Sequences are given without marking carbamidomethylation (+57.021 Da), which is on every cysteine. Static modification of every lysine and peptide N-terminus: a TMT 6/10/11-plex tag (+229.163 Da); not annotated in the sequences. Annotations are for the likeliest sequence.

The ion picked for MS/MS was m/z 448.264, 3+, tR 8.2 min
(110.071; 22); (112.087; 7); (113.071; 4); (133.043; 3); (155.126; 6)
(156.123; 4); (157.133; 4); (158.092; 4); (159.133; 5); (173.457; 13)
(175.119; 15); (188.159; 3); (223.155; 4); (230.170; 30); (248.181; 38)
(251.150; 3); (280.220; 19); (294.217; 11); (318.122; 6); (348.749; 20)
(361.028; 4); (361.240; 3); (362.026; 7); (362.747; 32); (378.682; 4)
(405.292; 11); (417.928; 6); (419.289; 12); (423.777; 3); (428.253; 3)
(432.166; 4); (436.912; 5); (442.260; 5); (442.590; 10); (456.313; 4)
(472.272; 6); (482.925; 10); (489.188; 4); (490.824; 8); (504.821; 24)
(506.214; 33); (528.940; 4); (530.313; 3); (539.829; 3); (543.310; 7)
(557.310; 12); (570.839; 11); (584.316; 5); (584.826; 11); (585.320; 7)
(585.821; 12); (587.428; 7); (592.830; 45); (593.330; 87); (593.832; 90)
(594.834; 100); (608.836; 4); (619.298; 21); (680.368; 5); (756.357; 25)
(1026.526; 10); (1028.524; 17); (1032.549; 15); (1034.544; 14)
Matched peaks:
* 175.119 = y1 +R
* 506.214 = y4 +GNC
* 619.298 = y5 +I
* 756.357 = y6 +H
* 378.682 = y6²⁺
* 587.428 = b1 +K
* 294.217 = b1²⁺
* 362.747 = b2²⁺ +H
* 419.289 = b3²⁺ +I
* 504.821 = b5²⁺ +GN
* 158.092 = y1-NH3
* 318.122 = y2-NH3
* 432.166 = y3-NH3
* 489.188 = y4-NH3
* 442.260 = parent-H2O³⁺
* 442.590 = parent-NH3³⁺
* 110.071 = Imm-H
* 112.087 = Imm-R-NH3
* 133.043 = Imm-C(cam)
* 230.170 = whole tag
Peptide call: KHIGNCR, probability 99%
Molecular formula: C51[13C]8H101N17[15N]2O14S
Theoretical neutral mass: 1341.7705 Da
Share of listed intensity explained: 30%
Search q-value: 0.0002
Order not shown by the fragments: G4-N5

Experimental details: organism=Homo sapiens. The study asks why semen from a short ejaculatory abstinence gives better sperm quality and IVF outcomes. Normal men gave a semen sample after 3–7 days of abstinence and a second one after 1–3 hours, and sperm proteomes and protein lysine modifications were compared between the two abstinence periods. The sample: material: sperm from semen; clinical group: normal. Digest: trypsin. MS instrument: Orbitrap Fusion | fragmentation: HCD.